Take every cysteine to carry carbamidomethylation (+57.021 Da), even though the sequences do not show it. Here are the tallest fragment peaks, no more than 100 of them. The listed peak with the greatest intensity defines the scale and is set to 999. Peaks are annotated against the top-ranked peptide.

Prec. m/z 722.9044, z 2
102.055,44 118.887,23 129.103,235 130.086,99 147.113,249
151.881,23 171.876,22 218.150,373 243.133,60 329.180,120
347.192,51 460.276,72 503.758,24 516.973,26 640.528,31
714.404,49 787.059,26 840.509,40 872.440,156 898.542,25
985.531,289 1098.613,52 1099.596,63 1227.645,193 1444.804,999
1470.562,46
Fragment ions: y_1 at 147.113; y_2 at 218.150; y_3 at 347.192; y_4 at 460.276; b_8 at 872.440; b_9 at 985.531; b_10 at 1098.613; y_1-H2O at 129.103; y_1-NH3 at 130.086; y_3-H2O at 329.180; precursor at 1444.804; int EL at 243.133; E immonium at 102.055
Likeliest peptide: RSELISEGILEAK
Posterior probability: 90%
Elemental formula: C62H109N17O22
Explained intensity: 83%
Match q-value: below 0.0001
Protein match: Probable thymidylate kinase (tmk, A0A060HS74)
Position in protein: 74-86
Protein's organism: Nitrososphaera viennensis
Precursor neutral mass: 1443.794 Da

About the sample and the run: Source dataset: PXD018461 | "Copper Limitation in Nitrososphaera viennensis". Sample from Nitrososphaera viennensis EN76. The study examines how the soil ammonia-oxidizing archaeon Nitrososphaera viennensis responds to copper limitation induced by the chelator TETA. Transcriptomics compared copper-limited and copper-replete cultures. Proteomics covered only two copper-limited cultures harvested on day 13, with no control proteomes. Sample details: strain: EN76; material: cells; treatment: copper limitation (TETA chelator); time: 13 days; extract: TRIzol protein extract. enzyme=trypsin. The experiment used Q Exactive Plus as its mass spectrometer. The peak lists were processed by MaxQuant, which moves fragments of known charge to their 1+ m/z.